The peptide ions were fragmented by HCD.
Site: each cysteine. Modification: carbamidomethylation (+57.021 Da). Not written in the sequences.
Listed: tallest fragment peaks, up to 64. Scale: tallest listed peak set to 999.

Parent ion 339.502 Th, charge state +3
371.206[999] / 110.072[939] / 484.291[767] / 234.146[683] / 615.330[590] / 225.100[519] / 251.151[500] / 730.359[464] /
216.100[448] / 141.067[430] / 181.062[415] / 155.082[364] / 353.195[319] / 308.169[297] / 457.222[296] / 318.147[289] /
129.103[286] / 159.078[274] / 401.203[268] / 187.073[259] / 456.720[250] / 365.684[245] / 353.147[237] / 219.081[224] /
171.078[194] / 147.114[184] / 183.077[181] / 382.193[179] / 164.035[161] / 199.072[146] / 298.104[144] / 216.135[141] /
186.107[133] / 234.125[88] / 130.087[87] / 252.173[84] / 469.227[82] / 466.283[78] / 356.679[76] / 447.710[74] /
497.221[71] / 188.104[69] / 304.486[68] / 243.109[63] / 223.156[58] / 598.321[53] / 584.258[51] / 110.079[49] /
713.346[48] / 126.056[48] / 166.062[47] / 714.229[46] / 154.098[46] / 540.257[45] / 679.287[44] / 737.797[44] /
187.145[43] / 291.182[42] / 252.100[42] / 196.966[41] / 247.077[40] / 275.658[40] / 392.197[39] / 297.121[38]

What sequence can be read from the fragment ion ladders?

Given a precursor m/z of 339.502 and a charge of 3+, the neutral mass equals 1015.484 Da.

With water plus a proton (19.018) as the starting point, the y ladder from the C-terminus reads:
y1 147.114: +128.096 = K
y2 234.146: +87.032 = S
y3 371.206: +137.060 = H
y4 484.291: +113.085 = L/I
y5 615.330: +131.039 = M
y6 730.359: +115.029 = D
Last y ion to MH+: 286.13 = unidentified residues

Together the steps give <gap 286.13>DMLHSK, with each open stretch written as its mass. Each L may be isoleucine.

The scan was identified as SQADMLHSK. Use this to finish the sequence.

SQA accounts for the 286.13 gap (calc. 286.128).
Whole peptide: calculated 1015.476 Da, measured 1015.484.

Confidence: high, 99%
Annotated peaks: y3 at 371.206; imm. H at 110.072; y4 at 484.291; y2 at 234.146; y5 at 615.330; int. HS at 225.100; int. LH at 251.151; y6 at 730.359; b2 at 216.100; y3-H2O at 353.195; y5++ at 308.169; y1-H2O at 129.103; int. AD-CO at 159.078; y7++ at 401.203; int. AD at 187.073; y8-NH3++ at 456.720; y6++ at 365.684; int. DM-CO at 219.081; y1 at 147.114; int. MLH at 382.193; b2-NH3 at 199.072; y2-H2O at 216.135; y3++ at 186.107; y1-NH3 at 130.087; int. MLHS at 469.227; y4-H2O at 466.283; y6-H2O++ at 356.679; int. DMLH at 497.221; a2 at 188.104; int. LH-CO at 223.156; int. DM at 247.077; y7-H2O++ at 392.197